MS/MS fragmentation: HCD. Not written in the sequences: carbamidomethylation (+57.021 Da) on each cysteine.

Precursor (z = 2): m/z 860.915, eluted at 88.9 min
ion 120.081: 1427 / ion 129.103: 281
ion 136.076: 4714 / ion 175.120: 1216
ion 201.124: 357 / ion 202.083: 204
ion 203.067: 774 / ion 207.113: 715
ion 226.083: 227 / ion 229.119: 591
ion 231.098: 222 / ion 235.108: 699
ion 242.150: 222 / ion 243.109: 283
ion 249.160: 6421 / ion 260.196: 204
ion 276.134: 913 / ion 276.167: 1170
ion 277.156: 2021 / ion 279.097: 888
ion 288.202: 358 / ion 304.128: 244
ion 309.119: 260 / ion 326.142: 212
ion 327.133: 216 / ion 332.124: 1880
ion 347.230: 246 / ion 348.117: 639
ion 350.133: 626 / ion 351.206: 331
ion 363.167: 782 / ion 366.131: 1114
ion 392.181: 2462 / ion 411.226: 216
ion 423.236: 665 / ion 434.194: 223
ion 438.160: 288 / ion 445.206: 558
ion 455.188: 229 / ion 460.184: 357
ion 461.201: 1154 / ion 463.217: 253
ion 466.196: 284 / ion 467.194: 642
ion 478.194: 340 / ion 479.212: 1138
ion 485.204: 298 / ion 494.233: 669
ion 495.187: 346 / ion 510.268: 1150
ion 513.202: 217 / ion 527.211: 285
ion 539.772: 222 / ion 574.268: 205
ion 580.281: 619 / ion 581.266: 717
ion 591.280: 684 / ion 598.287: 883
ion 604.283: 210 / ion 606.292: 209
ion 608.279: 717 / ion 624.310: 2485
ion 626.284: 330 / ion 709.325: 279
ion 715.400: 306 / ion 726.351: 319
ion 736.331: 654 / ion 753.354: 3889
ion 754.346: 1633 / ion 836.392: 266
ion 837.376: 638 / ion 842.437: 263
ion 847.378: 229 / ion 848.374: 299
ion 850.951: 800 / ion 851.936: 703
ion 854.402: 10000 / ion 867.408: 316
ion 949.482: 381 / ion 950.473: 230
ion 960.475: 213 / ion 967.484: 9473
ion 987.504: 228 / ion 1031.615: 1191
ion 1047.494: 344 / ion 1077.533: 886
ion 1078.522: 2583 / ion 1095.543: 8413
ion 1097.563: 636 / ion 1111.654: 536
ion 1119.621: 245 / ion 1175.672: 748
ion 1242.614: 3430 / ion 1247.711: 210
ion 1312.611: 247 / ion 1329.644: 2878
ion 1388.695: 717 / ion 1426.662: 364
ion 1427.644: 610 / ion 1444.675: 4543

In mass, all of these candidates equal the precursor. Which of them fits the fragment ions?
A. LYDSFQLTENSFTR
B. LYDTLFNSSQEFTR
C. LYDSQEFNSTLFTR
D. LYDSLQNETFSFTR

A; LYDSFQLTENSFTR. Number of matched b and y ions: 17 for A, 9 for B, 9 for C and 10 for D.

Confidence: almost certain
Marked peaks: 120.081 imm(F), 136.076 imm(Y), 175.120 y1, 202.083 internal NS, 203.067 internal DS, 207.113 internal SF-CO, 231.098 internal TE, 235.108 internal SF, 242.150 internal QL, 249.160 a2, 276.134 internal FQ, 276.167 y2, 277.156 b2, 279.097 internal YD, 332.124 internal DSF-H2O, 348.117 internal YDS-H2O, 350.133 internal DSF, 363.167 internal SFQ, 366.131 internal YDS, 392.181 b3, 423.236 y3, 461.201 b4-H2O, 478.194 internal DSFQ, 479.212 b4, 510.268 y4, 513.202 internal YDSF, 598.287 a5, 608.279 b5-H2O, 624.310 y5, 626.284 b5, 726.351 a6, 736.331 b6-H2O, 753.354 y6, 754.346 b6, 836.392 y7-H2O, 837.376 y7-NH3, 854.402 y7, 949.482 y8-H2O, 950.473 b8-H2O, 967.484 y8, 1077.533 y9-H2O, 1078.522 y9-NH3, 1095.543 y9, 1242.614 y10, 1312.611 y11-NH3, 1329.644 y11, 1426.662 y12-H2O, 1427.644 b12-H2O, 1444.675 y12